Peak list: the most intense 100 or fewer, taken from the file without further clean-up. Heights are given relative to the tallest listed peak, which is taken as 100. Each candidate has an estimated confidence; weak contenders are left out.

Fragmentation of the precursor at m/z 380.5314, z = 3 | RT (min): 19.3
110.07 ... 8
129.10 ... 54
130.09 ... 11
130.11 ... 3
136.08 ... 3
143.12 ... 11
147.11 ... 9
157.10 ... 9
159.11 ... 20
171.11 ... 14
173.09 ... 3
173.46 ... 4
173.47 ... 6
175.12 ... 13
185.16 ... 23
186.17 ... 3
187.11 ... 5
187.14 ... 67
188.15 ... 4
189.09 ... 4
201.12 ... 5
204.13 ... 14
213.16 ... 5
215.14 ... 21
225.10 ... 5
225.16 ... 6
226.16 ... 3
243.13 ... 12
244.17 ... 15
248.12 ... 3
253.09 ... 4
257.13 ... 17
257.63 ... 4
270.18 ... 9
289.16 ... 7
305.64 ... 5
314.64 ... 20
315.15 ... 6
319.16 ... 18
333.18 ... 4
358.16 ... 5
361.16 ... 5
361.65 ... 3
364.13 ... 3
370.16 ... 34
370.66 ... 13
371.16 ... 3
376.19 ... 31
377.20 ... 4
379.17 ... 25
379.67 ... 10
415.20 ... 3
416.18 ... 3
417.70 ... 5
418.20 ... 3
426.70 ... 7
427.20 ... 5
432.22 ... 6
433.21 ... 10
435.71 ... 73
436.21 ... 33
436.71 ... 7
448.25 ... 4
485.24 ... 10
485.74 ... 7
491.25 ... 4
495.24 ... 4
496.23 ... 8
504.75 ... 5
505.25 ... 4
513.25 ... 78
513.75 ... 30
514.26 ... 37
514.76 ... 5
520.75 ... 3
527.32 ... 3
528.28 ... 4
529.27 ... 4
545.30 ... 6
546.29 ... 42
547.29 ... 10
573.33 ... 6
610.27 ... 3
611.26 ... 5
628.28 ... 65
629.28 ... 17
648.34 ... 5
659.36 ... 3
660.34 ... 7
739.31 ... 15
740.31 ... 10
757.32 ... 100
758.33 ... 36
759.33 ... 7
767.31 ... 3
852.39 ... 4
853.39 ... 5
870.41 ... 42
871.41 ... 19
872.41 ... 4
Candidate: LGVIEDHSNR
How sure: very high
Other possibilities: none in contention
Mods: none
Calculated monoisotopic mass: 1138.5731 Da
Precursor mass error: -0.6 ppm
Matched intensity: 69%
Bonds covered: 8 of 9
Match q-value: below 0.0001
Measured neutral mass: 1138.572 Da
Order taken from the database: L1-G2
Peak identities: 110.07 immonium H; 129.10 GV-CO internal; 130.11 GV-CO internal isotope; 143.12 a2; 157.10 GV internal; 171.11 b2; 175.12 y1; 185.16 VI-CO internal; 186.17 VI-CO internal isotope; 213.16 VI internal; 215.14 IE-CO internal; 225.10 HS internal; 243.13 IE internal; 248.12 y4-H2O++; 253.09 DH internal; 257.13 y4++; 257.63 y4++ isotope; 270.18 b3; 289.16 y2; 305.64 y5-H2O++; 314.64 y5++; 315.15 y5++ isotope; 358.16 IED internal; 370.16 y6-H2O++; 370.66 y6-H2O++ isotope; 371.16 y6-H2O++ 2nd isotope; 376.19 y3; 377.20 y3 isotope; 426.70 y7-H2O++; 427.20 y7-H2O++ isotope; 435.71 y7++; 436.21 y7++ isotope; 436.71 y7++ 2nd isotope; 485.24 y8++; 485.74 y8++ isotope; 496.23 y4-NH3; 504.75 y9-H2O++; 505.25 y9-H2O++ isotope; 513.25 y4; 514.26 y4 isotope; 610.27 y5-H2O; 611.26 y5-NH3; 628.28 y5; 629.28 y5 isotope; 739.31 y6-H2O; 757.32 y6; 758.33 y6 isotope; 759.33 y6 2nd isotope; 852.39 y7-H2O; 853.39 y7-NH3; 870.41 y7; 871.41 y7 isotope; 872.41 y7 2nd isotope

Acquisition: This sample is of Sus scrofa origin. Experimental condition: material: vocal fold; treatment: native (not decellularized). Digested with trypsin. The data come from Orbitrap Fusion.